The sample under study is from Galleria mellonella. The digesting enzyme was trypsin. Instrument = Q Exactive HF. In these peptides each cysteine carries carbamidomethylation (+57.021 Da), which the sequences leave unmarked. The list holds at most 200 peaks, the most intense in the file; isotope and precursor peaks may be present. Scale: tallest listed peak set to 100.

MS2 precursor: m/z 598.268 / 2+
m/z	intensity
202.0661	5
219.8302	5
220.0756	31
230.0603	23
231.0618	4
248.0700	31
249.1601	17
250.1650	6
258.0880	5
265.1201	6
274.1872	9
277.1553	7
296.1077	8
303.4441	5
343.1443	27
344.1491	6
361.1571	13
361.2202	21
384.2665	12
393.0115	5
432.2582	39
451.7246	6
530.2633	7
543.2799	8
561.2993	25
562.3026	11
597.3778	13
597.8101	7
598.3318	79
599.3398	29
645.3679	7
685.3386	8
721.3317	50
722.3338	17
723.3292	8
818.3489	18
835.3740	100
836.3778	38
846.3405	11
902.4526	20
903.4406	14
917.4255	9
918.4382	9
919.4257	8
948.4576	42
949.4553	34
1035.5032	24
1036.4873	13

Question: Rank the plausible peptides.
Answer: CSLNCEASVR 99%

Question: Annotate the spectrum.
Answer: 220.0756 is a2, 230.0603 is b2-H2O, 231.0618 is b2-H2O iso1, 248.0700 is b2, 274.1872 is y2, 343.1443 is b3-H2O, 344.1491 is b3-H2O iso1, 361.1571 is b3, 361.2202 is y3, 432.2582 is y4, 561.2993 is y5, 562.3026 is y5 iso1, 721.3317 is y6, 722.3338 is y6 iso1, 818.3489 is y7-NH3, 835.3740 is y7, 836.3778 is y7 iso1, 948.4576 is y8, 949.4553 is y8 iso1, 1035.5032 is y9

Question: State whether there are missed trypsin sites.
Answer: There are none.